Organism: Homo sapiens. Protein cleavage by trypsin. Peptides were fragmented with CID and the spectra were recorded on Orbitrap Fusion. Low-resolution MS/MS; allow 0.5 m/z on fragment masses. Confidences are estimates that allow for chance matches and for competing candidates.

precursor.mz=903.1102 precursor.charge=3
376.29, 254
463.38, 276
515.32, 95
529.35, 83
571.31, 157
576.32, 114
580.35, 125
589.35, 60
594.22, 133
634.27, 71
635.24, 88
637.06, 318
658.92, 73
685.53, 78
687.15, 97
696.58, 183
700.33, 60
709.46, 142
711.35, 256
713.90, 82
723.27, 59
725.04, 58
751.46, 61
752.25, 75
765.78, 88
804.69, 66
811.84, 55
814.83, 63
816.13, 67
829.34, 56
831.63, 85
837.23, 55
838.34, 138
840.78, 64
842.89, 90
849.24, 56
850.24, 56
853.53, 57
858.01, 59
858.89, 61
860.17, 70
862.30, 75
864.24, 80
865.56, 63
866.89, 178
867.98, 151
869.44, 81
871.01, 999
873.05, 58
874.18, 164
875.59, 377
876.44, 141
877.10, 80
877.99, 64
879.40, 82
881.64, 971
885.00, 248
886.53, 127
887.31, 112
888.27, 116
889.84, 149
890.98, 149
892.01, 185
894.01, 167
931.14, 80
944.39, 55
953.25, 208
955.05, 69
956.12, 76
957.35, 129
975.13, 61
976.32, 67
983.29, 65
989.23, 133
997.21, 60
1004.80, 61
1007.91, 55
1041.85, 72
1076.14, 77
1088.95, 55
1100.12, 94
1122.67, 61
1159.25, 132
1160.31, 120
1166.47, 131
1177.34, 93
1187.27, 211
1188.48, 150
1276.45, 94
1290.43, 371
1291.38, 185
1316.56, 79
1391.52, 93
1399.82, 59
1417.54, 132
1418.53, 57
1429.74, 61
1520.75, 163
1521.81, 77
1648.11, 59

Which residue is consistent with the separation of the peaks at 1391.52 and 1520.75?
Spacing 129.23 -> glutamate (E), residue mass 129.04.

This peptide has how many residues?
Peptide length = 20 residues.

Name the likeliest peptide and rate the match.
[TMT6plex]-LGDPVYDSTITESM[Oxidation]DDM[Oxidation]LSK[TMT6plex] (near certain, 99%)

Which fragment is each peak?
m/z 376.29: y1
m/z 463.38: y2
m/z 576.32: y3
m/z 723.27: y4
m/z 838.34: y5
m/z 953.25: y6
m/z 1187.27: y8
m/z 1316.56: y9
m/z 1417.54: y10
m/z 709.46: y10++
m/z 765.78: y11++
m/z 515.32: b3
m/z 711.35: b5
m/z 874.18: b6
m/z 989.23: b7
m/z 1177.34: b9
m/z 1290.43: b10
m/z 1391.52: b11
m/z 696.58: b11++
m/z 1520.75: b12
m/z 1166.47: b19++
m/z 637.06: b10-H2O++
m/z 594.22: b4-H2O or y8++
m/z 1291.38: b10 13C
m/z 1418.53: y10 13C
m/z 1521.81: b12 13C

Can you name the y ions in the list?
y1, y2, y3, y4, y5, y6, y8, y9, y10 and y11.

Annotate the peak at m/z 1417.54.
That's y10 at m/z 1417.54, in other words the last 10 residues (TESMDDMLSK), charge 1+.

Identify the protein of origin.
Glutathione hydrolase 7 (GGT7, Q9UJ14), residues 422 to 441.

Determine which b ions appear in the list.
b3, b5, b6, b7, b9, b10, b11, b12 and b19.